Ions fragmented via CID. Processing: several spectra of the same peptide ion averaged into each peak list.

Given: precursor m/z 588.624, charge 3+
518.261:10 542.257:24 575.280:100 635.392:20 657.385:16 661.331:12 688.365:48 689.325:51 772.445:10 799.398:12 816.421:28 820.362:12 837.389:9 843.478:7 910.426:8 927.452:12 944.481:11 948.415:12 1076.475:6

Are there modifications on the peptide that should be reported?
None to report.

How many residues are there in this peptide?
Number of residues: 15.

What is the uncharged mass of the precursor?
Multiplying (m/z − 1.00728) by 3 gives a neutral mass of 1762.850 Da.

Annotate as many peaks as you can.
  518.261 y4
  575.280 y5
  688.365 y6
  816.421 y7
  944.481 y8
  542.257 b5
  689.325 b6
  820.362 b7
  948.415 b8
  1076.475 b9
  799.398 y7-17
  927.452 y8-17
  661.331 a6

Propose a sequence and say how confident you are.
{"PVVMDFMQQIGQTNR": 0.99}

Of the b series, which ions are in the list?
b5, b6, b7, b8 and b9.

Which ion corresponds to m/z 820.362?
That peak, m/z 820.362, is b7: the first 7 residues (PVVMDFM), charge 1+.

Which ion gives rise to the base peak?
At m/z 575.280 the ion is y5, which denotes the last 5 residues (GQTNR), charge 1+.